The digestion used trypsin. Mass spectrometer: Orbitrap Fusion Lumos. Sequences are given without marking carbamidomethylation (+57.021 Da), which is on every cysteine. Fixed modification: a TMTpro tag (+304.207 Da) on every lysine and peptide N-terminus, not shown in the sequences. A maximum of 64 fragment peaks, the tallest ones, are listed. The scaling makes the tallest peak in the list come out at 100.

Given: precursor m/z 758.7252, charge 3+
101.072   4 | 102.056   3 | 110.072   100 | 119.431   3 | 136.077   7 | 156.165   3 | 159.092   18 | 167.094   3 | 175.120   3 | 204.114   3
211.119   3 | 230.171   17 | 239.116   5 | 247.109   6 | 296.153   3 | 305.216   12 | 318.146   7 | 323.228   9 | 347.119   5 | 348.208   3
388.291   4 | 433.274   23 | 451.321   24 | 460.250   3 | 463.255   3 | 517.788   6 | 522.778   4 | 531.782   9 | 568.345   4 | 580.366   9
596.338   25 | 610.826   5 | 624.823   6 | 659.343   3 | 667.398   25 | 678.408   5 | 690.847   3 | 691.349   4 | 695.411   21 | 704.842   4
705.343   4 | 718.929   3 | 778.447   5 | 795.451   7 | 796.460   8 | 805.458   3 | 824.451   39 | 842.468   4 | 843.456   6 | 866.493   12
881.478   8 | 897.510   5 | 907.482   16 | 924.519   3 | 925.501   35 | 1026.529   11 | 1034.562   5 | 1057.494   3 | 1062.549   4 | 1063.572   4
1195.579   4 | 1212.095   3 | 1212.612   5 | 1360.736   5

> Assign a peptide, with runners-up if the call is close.
QYVETHWCAQSEK (99%)

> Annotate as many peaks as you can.
Imm-Q (101.072), Imm-E (102.056), Imm-H (110.072), Imm-Y (136.077), Imm-W (159.092), int. TH-28 (211.119), int. TH (239.116), tag ion (305.216), int. WC (347.119), b1 (433.274), y1 (451.321), b6-18(2+) (522.778), b6(2+) (531.782), a2 (568.345), y2 (580.366), b2 (596.338), b7(2+) (624.823), y3 (667.398), b3 (695.411), b8(2+) (704.842), b8(2+) isotope (705.343), y4 (795.451), a4 (796.460), b4 (824.451), y5 (866.493), a5 (897.510), b5-18 (907.482), b5 (925.501), y6 (1026.529), a6 (1034.562), b6 (1062.549), y7-17 (1195.579), y7 (1212.612)

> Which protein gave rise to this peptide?
Importin-9 (Ipo9, Q91YE6), residues 83 to 95.